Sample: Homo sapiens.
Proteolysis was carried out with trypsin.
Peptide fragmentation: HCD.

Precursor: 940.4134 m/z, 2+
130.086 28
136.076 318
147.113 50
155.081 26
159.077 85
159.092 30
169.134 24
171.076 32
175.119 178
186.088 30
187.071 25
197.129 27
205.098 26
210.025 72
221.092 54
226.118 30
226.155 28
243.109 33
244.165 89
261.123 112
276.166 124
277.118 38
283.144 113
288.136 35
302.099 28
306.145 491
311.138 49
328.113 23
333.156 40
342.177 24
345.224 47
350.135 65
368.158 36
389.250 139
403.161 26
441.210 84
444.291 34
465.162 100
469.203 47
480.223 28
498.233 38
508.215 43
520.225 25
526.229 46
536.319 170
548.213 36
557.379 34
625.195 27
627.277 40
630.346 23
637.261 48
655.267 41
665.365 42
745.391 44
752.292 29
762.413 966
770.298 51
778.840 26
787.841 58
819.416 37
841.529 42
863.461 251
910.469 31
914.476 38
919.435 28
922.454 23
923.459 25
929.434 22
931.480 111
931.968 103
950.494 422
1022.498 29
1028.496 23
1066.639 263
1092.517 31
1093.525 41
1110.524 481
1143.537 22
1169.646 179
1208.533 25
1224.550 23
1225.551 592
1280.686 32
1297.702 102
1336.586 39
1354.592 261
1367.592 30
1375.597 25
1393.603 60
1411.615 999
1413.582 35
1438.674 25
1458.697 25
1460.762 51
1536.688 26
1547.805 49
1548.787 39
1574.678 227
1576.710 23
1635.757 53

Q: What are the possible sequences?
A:
#1 TGFYGEN(deam)C(cam)STPEFLTR [very high]

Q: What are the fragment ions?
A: 136.076 is imm(Y) | 159.077 is b2 | 175.119 is y1 | 187.071 is int GE | 205.098 is int GF | 221.092 is int YG | 276.166 is y2 | 277.118 is int EF | 283.144 is int FY-CO | 288.136 is b3-H2O | 302.099 is int GEN(deam) | 306.145 is b3 | 311.138 is int FY | 350.135 is int YGE | 368.158 is int GFY | 389.250 is y3 | 441.210 is a4 | 465.162 is int YGEN(deam) | 469.203 is b4 | 498.233 is a5 | 508.215 is b5-H2O | 526.229 is b5 | 536.319 is y4 | 627.277 is a6 | 637.261 is b6-H2O | 655.267 is b6 | 665.365 is y5 | 745.391 is y6-NH3 | 752.292 is b7-H2O | 762.413 is y6 | 770.298 is b7 | 778.840 is y13-H2O^2 | 787.841 is y13^2 | 863.461 is y7 | 950.494 is y8 | 1092.517 is y9-H2O | 1093.525 is y9-H2O isotope | 1110.524 is y9 | 1208.533 is y10-NH3 | 1225.551 is y10 | 1336.586 is y11-H2O | 1354.592 is y11 | 1393.603 is y12-H2O | 1411.615 is y12 | 1574.678 is y13

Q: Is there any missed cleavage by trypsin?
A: The peptide contains none.

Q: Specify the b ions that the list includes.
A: b2, b3, b4, b5, b6 and b7.

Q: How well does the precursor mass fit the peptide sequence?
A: Referenced to the computed m/z of 940.4120, the error is +1.5 ppm.

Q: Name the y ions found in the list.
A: y1, y2, y3, y4, y5, y6, y7, y8, y9, y10, y11, y12 and y13.